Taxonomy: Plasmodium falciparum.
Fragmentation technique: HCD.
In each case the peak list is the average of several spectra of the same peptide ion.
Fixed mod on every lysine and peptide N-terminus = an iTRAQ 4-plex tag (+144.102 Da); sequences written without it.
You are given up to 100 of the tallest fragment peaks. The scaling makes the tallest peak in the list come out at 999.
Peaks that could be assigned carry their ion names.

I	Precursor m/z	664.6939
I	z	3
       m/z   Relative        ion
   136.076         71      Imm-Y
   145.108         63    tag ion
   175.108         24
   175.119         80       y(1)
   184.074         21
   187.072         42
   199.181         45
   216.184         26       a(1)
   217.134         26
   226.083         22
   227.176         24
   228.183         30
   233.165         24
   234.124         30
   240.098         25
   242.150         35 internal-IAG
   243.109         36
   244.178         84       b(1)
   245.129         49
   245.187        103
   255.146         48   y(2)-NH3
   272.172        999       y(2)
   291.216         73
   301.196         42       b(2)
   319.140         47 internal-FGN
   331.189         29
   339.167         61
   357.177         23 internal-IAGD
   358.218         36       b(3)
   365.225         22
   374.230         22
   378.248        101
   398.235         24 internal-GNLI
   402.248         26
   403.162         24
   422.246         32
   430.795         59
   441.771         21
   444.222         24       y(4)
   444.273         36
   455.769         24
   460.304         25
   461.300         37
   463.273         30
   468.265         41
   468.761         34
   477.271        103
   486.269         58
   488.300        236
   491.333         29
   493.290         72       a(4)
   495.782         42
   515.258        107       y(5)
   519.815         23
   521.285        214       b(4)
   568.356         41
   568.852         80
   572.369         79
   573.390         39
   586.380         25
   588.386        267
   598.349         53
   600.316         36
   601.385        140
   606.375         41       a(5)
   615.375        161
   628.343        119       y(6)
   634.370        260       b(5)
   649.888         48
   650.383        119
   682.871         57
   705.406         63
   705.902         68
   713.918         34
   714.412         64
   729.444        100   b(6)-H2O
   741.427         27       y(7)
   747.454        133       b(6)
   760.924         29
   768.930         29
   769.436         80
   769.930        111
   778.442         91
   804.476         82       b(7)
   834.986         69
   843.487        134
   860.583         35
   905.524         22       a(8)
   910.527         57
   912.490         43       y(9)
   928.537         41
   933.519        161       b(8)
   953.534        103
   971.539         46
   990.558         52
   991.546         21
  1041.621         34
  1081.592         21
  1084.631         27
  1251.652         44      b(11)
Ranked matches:
#1 VGGYILGEFGNLIAGDPR (0.99)
Mods: only the fixed ones | Molecular formula: C88[13C]3H142N23[15N]O26 | Calculated monoisotopic mass: 1991.0598 Da | Intensity explained: 43% | Order taken from the database: G10-N11, G15-D16